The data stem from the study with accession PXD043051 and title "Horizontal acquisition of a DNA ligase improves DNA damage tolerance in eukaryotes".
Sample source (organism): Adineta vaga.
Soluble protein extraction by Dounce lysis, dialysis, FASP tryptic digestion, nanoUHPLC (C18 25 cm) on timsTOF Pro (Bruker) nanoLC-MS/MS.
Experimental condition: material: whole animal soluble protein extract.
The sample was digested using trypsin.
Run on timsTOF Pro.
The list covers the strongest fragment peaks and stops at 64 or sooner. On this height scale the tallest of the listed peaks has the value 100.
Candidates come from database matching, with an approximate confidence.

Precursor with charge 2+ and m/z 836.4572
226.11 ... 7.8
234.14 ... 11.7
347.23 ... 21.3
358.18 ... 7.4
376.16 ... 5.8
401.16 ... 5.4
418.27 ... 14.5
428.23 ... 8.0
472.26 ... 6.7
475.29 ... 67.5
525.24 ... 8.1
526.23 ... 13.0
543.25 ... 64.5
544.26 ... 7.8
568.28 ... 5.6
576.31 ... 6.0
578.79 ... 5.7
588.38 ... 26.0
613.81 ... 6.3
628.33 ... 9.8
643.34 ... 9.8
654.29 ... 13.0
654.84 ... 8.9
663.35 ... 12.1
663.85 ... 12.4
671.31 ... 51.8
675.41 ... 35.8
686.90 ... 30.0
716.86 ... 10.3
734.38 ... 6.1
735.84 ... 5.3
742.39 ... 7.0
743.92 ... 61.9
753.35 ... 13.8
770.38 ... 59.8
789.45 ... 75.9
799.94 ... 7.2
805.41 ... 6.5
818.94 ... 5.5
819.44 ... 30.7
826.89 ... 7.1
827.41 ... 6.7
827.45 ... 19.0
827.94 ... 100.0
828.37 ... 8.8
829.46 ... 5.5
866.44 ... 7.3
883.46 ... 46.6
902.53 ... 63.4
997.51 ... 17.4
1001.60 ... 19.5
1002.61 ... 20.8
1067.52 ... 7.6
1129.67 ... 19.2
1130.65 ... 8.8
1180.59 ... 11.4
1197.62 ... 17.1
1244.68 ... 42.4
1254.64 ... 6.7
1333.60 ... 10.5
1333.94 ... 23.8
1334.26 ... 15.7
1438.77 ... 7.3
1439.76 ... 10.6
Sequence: GQNKDQVINSIGALSK (prob. 50%) / GQNKDQVLNSIGALSK (prob. 50%)
The sequence fits with Ile and with Leu.
Fragment ions for the first candidate: 827.94 (precursor-NH3++) | 789.45 (y8+) | 475.29 (y5+) | 543.25 (b5+) | 902.53 (y9+) | 743.92 (y14++) | 770.38 (b7+) | 671.31 (b6+) | 883.46 (b8+) | 1244.68 (y12+) | 675.41 (y7+) | 686.90 (y13++) | 588.38 (y6+) | 347.23 (y3+) | 1002.61 (y10+ isotope) | 1001.60 (y10+) | 1129.67 (y11+) | 827.45 (precursor-H2O++) | 997.51 (b9+) | 1197.62 (b11+) | 418.27 (y4+) | 753.35 (b7-NH3+) | 526.23 (b5-NH3+) | 654.29 (b6-NH3+) | 663.85 (b13++ isotope) | 663.35 (b13++) | 234.14 (y2+) | 1180.59 (b11-NH3+) | 1439.76 (b14+ isotope) | 654.84 (b13-NH3++) | 525.24 (b5-H2O+) | 428.23 (b4+) | 1067.52 (b10-NH3+) | 866.44 (b8-NH3+) | 1438.77 (b14+) | 742.39 (a7+) | 1254.64 (b12+)